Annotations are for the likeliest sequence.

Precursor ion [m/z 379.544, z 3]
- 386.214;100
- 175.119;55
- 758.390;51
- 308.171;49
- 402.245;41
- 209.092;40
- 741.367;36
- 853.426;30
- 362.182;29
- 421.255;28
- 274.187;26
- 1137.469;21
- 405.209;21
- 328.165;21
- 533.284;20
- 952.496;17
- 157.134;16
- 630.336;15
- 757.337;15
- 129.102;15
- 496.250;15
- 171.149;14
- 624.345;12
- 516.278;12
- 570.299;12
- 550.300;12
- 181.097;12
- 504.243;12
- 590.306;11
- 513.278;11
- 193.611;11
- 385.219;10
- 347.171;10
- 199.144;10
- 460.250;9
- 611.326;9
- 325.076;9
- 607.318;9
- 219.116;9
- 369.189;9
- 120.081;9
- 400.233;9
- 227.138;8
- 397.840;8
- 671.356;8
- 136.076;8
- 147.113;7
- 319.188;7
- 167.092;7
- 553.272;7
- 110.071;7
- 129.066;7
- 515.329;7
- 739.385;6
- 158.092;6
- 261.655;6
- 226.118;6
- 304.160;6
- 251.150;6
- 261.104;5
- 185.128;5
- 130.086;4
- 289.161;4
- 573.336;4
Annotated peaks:
immonium H 110.071
y1-17 158.092
y1 175.119
y2 274.187
b5^2 304.160
b2 308.171
y3-17 385.219
y3 402.245
b3 421.255
y4-17 513.278
b4 550.300
y5-17 570.299
b5 607.318
Best hit: (cam)-LHLEGQQVR [about even, 40%] or LH(cam)LEGQQVR [less likely, 30%]
The site of the modification is ambiguous.
Precursor neutral mass: 1135.610 Da

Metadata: The sample is from Homo sapiens. Recorded for this sample: strain: Jurkat T cells with Raji B cells; material: cell lysate; extract: Strep-Tactin affinity purification of PD-1 complexes. The digestion used trypsin. Mass spectrometer: Orbitrap Fusion Lumos. Fragment peaks have been charge-reduced to 1+ wherever their charge could be determined.